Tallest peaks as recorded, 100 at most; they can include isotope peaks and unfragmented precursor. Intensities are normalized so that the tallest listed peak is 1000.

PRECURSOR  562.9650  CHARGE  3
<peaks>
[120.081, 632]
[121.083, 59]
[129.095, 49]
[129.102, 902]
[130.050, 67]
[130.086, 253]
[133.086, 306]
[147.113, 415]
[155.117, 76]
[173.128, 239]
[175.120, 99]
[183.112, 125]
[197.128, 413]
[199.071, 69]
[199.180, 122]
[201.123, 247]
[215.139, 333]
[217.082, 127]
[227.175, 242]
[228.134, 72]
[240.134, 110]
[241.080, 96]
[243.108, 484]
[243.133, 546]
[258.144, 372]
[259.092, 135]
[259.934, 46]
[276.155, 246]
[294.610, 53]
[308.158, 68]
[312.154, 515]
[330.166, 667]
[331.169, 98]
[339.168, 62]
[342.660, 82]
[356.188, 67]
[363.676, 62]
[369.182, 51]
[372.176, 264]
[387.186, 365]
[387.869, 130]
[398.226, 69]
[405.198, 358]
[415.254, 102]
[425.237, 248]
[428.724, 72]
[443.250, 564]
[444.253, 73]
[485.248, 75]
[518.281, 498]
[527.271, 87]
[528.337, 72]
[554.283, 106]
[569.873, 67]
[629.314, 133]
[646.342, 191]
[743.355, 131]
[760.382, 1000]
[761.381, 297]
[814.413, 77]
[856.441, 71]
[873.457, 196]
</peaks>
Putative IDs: {"LSELLEEINQLEEK": 0.99}
Monoisotopic mass: 1685.8723 Da
Precursor mass error: +0.5 ppm
Explained intensity: 78%
Bonds covered: 10 of 13
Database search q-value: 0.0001
Observed mass: 1685.873 Da
Residues the ladder does not order: L1-S2, L5-E7
Peak annotations: 147.113 is y1; 276.155 is y2; 405.198 is y3; 518.281 is y4; 646.342 is y5; 760.382 is y6; 201.123 is b2; 330.166 is b3; 443.250 is b4; 814.413 is b7; 129.102 is y1-H2O; 130.086 is y1-NH3; 258.144 is y2-H2O; 387.186 is y3-H2O; 629.314 is y5-NH3; 743.355 is y6-NH3; 856.441 is y7-NH3; 428.724 is y7-NH3(2+); 183.112 is b2-H2O; 312.154 is b3-H2O; 425.237 is b4-H2O; 173.128 is a2; 415.254 is a4; 199.071 is int SE-H2O; 199.180 is int LL-CO; 215.139 is int EL-CO; 217.082 is int SE; 227.175 is int LL; 228.134 is int IN; 241.080 is int EE-H2O; 243.108 is int NQ; 243.133 is int EL; 259.092 is int EE; 372.176 is int LEE; 331.169 is b3 iso1; 444.253 is b4 iso1; 761.381 is y6 iso1

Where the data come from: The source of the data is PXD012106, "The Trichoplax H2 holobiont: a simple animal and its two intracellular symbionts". The sample was obtained from Trichoplax sp. H2. Conditions of this sample: material: whole animals. Digestion of the proteins employed trypsin. Peptides were fragmented with HCD and the spectra were recorded on Q Exactive.